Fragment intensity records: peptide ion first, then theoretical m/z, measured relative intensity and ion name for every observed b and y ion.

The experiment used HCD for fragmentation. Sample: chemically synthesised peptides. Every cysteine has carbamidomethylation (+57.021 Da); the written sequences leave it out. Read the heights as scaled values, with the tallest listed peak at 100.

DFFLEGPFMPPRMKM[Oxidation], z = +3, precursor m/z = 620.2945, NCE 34
166.053 / 6 (y1)
263.103 / 70 (b2)
294.148 / 1 (y2)
388.201 / 10 (y6++)
410.171 / 38 (b3)
453.722 / 6 (y7++)
523.255 / 4 (b4)
527.256 / 3 (y8++)
575.782 / 23 (y9++)
581.290 / 1 (y4)
604.293 / 45 (y10++)
668.814 / 19 (y11++)
678.343 / 8 (y5)
709.319 / 1 (b6)
725.356 / 16 (y12++)
775.395 / 100 (y6)
798.890 / 7 (y13++)
906.436 / 19 (y7)
1053.504 / 7 (y8)
1150.557 / 5 (y9)
1207.578 / 5 (y10)
1336.621 / 1 (y11)

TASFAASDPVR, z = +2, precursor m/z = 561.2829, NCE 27
173.092 / 47 (b2)
175.119 / 3 (y1)
260.124 / 21 (b3)
358.190 / 2 (y7++)
371.240 / 37 (y3)
407.193 / 5 (b4)
431.725 / 6 (y8++)
475.241 / 9 (y9++)
478.230 / 8 (b5)
486.267 / 11 (y4)
549.267 / 3 (b6)
573.299 / 48 (y5)
644.336 / 83 (y6)
715.373 / 100 (y7)
751.326 / 1 (b8)
862.442 / 34 (y8)
949.474 / 70 (y9)
1020.511 / 2 (y10)

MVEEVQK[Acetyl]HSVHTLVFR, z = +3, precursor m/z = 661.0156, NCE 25
175.119 / 2 (y1)
231.116 / 21 (b2)
360.159 / 7 (b3)
386.727 / 2 (y6++)
479.777 / 2 (y8++)
489.201 / 6 (b4)
548.307 / 5 (y9++)
633.359 / 7 (y10++)
635.388 / 6 (y5)
673.830 / 3 (b11++)
697.389 / 16 (y11++)
746.923 / 21 (y12++)
772.446 / 6 (y6)
811.444 / 26 (y13++)
875.965 / 100 (y14++)
925.500 / 16 (y15++)
1095.606 / 2 (y9)

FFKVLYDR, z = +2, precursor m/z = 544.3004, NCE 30
175.119 / 19 (y1)
290.146 / 3 (y2)
295.144 / 14 (b2)
397.232 / 50 (y6++)
423.239 / 6 (b3)
453.209 / 19 (y3)
470.766 / 21 (y7++)
522.307 / 21 (b4)
566.293 / 76 (y4)
635.392 / 3 (b5)
665.362 / 100 (y5)
793.457 / 72 (y6)
913.482 / 1 (b7)
940.525 / 8 (y7)

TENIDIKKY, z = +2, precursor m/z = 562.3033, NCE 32
182.081 / 21 (y1)
231.098 / 100 (b2)
310.176 / 55 (y2)
345.140 / 48 (b3)
390.237 / 3 (y6++)
438.271 / 39 (y3)
447.258 / 16 (y7++)
458.225 / 6 (b4)
471.766 / 3 (b8++)
511.779 / 10 (y8++)
551.355 / 22 (y4)
573.251 / 13 (b5)
666.382 / 43 (y5)
686.336 / 2 (b6)
779.466 / 16 (y6)
893.509 / 44 (y7)
942.525 / 3 (b8)
1022.552 / 5 (y8)

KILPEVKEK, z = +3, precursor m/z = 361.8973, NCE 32
147.113 / 37 (y1)
242.186 / 7 (b2)
252.163 / 28 (y4++)
276.155 / 53 (y2)
355.270 / 42 (b3)
365.211 / 100 (y6++)
404.250 / 91 (y3)
452.323 / 7 (b4)
503.319 / 58 (y4)
581.366 / 9 (b5)
632.361 / 35 (y5)
729.414 / 79 (y6)

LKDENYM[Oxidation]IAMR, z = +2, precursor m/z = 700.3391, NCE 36
175.119 / 100 (y1)
242.186 / 57 (b2)
306.159 / 38 (y2)
357.213 / 43 (b3)
377.197 / 67 (y3)
486.256 / 10 (b4)
490.281 / 52 (y4)
637.316 / 29 (y5)
643.797 / 48 (y10++)
800.379 / 29 (y6)
914.422 / 43 (y7)
1043.465 / 38 (y8)
1158.492 / 95 (y9)

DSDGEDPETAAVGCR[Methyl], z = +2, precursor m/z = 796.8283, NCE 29
189.135 / 3 (y1)
203.066 / 3 (b2)
318.093 / 5 (b3)
375.115 / 6 (b4)
406.187 / 24 (y3)
487.740 / 15 (y9++)
504.157 / 10 (b5)
505.255 / 12 (y4)
545.253 / 3 (y10++)
576.292 / 21 (y5)
619.184 / 14 (b6)
647.329 / 17 (y6)
748.377 / 16 (y7)
877.420 / 5 (y8)
946.327 / 2 (b9)
974.472 / 100 (y9)
1017.364 / 2 (b10)
1088.401 / 2 (b11)
1089.499 / 34 (y10)
1218.542 / 3 (y11)
1275.563 / 2 (y12)

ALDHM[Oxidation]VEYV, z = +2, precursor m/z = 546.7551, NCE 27
118.086 / 24 (y1)
185.128 / 3 (b2)
281.150 / 47 (y2)
342.163 / 3 (b6++)
406.684 / 19 (b7++)
410.192 / 1 (y3)
437.214 / 3 (b4)
488.216 / 6 (b8++)
584.250 / 10 (b5)
683.318 / 22 (b6)
812.361 / 100 (b7)
908.382 / 2 (y7)
975.424 / 39 (b8)

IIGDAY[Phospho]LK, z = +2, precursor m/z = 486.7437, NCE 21
227.175 / 29 (b2)
284.197 / 1 (b3)
430.202 / 6 (y7++)
503.227 / 1 (y3)
574.264 / 4 (y4)
689.291 / 3 (y5)
746.312 / 100 (y6)
859.396 / 12 (y7)

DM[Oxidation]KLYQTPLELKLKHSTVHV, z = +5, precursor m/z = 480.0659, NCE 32
118.086 / 34 (y1)
228.134 / 6 (y4++)
255.145 / 49 (y2)
263.070 / 17 (b2)
271.650 / 2 (y5++)
340.180 / 39 (y6++)
354.214 / 7 (y3)
387.908 / 16 (y10+++)
391.165 / 13 (b3)
398.189 / 4 (b6++)
404.227 / 7 (y7++)
430.922 / 2 (y11+++)
448.713 / 2 (b7++)
455.261 / 6 (y4)
460.769 / 10 (y8++)
468.617 / 9 (y12+++)
500.968 / 100 (y13+++)
504.249 / 20 (b4)
524.817 / 15 (y9++)
534.651 / 24 (y14+++)
542.293 / 21 (y5)
577.337 / 3 (y15+++)
581.359 / 20 (y10++)
645.880 / 28 (y11++)
667.312 / 5 (b5)
669.386 / 2 (y17+++)
679.352 / 15 (y6)
702.422 / 25 (y12++)
750.948 / 16 (y13++)
795.371 / 3 (b6)
801.472 / 2 (y14++)
807.447 / 6 (y7)
920.531 / 4 (y8)
971.527 / 2 (b16++)